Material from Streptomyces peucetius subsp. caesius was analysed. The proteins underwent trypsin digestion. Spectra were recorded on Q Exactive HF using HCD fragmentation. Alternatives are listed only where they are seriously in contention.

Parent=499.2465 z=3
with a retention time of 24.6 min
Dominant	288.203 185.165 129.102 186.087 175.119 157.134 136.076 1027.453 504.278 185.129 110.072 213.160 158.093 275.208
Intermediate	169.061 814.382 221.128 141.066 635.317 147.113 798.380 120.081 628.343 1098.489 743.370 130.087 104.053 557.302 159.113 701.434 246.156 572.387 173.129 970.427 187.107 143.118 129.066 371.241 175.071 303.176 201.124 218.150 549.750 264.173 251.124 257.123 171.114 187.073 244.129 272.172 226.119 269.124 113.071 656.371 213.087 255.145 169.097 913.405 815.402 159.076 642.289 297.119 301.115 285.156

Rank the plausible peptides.
IVANAGGDYMGGDKK
Confidence: 99%

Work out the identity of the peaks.
imm. M: 104.053
y1-18: 129.102
y1-17: 130.087
imm. Y: 136.076
y1: 147.113
a2: 185.165
int. AGG: 186.087
y3-17(2+): 187.107
b2: 213.160
y5-17(2+): 244.129
int. ANA: 257.123
y2: 275.208
int. VAN: 285.156
int. AGGD: 301.115
y5: 504.278
y11(2+): 549.750
y6: 635.317
y13(2+): 642.289
y7: 798.380
y8: 913.405
y9: 970.427
y10: 1027.453
y11: 1098.489

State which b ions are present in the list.
b2.

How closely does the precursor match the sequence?
The mass error is +2.7 ppm, as the calculated m/z is 499.2452.

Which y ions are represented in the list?
y1, y2, y5, y6, y7, y8, y9, y10, y11 and y13.

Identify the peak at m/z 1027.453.
mz=1027.453; ion=y10; description=the last 10 residues (GGDYMGGDKK), charge 1+